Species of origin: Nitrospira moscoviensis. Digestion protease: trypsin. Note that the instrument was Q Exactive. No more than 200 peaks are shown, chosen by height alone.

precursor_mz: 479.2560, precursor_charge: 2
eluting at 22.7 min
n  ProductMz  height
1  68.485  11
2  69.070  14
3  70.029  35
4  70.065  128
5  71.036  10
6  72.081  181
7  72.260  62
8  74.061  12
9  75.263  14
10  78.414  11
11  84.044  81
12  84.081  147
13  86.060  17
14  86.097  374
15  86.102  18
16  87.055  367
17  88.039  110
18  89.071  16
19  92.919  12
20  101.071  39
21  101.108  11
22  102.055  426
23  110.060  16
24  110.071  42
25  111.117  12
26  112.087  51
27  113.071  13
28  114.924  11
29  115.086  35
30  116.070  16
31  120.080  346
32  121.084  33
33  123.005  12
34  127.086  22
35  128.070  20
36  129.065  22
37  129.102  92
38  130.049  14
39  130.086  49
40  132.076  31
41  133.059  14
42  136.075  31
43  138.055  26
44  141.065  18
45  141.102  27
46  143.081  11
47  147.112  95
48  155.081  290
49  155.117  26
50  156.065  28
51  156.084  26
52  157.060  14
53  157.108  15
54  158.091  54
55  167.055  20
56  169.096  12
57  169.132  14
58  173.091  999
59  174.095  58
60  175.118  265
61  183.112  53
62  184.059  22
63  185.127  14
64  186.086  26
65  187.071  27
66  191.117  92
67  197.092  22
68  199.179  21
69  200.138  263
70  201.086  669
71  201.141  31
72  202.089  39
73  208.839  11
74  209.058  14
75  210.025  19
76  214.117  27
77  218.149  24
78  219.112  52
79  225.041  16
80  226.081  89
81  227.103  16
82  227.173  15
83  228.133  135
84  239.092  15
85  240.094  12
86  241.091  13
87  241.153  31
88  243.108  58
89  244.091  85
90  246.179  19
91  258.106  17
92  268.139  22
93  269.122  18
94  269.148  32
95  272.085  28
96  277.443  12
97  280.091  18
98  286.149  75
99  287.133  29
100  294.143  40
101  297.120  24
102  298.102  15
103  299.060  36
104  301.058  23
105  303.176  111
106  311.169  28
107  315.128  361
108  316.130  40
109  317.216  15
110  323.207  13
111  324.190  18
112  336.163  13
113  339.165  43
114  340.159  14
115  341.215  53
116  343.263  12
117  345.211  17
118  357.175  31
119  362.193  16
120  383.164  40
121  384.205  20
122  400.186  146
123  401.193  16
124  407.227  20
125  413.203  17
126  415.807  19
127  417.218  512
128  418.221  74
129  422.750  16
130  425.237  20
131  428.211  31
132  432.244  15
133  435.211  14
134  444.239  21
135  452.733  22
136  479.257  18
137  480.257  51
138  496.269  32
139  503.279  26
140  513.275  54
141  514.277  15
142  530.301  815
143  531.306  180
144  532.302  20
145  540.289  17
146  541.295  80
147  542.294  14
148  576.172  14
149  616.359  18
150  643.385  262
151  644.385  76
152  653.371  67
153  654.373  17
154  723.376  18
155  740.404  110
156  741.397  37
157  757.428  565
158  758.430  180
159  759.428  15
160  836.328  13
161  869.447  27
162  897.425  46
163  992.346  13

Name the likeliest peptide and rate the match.
AENLLNQR
Conf.: confident, 99%
Close rivals: none found

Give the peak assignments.
173.091 a_2+, 530.301 y_4+, 201.086 b_2+, 757.428 y_6+, 417.218 y_3+, 102.055 imm. E, 86.097 imm. L/I, 87.055 imm. N, 315.128 b_3+, 175.118 y_1+, 200.138 NL-CO internal, 643.385 y_5+, 531.306 y_4+ M+1, 758.430 y_6+ M+1, 228.133 NL internal, 303.176 y_2+, 740.404 y_6-NH3+, 226.081 EN-H2O internal, 244.091 EN internal, 84.044 imm. E-H2O, 541.295 b_5+, 644.385 y_5+ M+1, 286.149 y_2-NH3+, 418.221 y_3+ M+1, 243.108 NQ internal, 174.095 a_2+ M+1, 513.275 y_4-NH3+, 158.091 y_1-NH3+, 341.215 NLL internal, 112.087 imm. R-NH3, 339.165 ENL-H2O internal, 316.130 b_3+ M+1, 101.071 imm. Q, 202.089 b_2+ M+1, 428.211 b_4+, 357.175 ENL internal, 201.141 NL-CO internal M+1, 287.133 a_3+, 869.447 y_7-NH3+, 297.120 b_3-H2O+, 199.179 LL-CO internal, 479.257 parent++, 759.428 y_6+ M+2, 298.102 b_3-NH3+, 227.173 LL internal, 157.108 y_1-H2O+, 514.277 y_4-NH3+ M+1, 542.294 b_5+ M+1

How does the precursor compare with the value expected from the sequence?
theoretical_mz=479.2592; error=-6.8 ppm.

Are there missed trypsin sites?
No missed sites.

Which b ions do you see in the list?
b2, b3, b4 and b5.